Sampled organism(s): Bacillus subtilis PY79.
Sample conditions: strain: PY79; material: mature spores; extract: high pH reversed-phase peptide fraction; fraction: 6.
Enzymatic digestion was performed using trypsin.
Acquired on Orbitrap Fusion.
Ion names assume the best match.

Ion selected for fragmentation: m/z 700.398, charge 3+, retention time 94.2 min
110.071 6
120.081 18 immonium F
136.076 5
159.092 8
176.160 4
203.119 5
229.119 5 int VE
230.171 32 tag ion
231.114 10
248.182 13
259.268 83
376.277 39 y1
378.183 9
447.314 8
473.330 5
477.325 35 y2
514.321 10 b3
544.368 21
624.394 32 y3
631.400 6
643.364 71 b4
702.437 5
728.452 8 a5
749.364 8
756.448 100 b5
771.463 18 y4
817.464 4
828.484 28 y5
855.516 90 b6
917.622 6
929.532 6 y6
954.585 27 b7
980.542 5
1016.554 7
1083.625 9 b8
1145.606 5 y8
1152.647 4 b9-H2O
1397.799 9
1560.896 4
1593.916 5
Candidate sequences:
1) (tmt)-QGVEIVVESTGFFTK(tmt), 99%
Modified residues: a TMT 6/10/11-plex tag on the N-terminus and a TMT 6/10/11-plex tag on K15
Monoisotopic mass: 2098.1716 Da
Explained intensity: 69%
Protein match: Glyceraldehyde-3-phosphate dehydrogenase 1 (gapA, P09124)
Protein positions: 88-102
Species: Bacillus subtilis
Neutral mass: 2098.172 Da
Residues whose order the peaks leave open: Q1-V3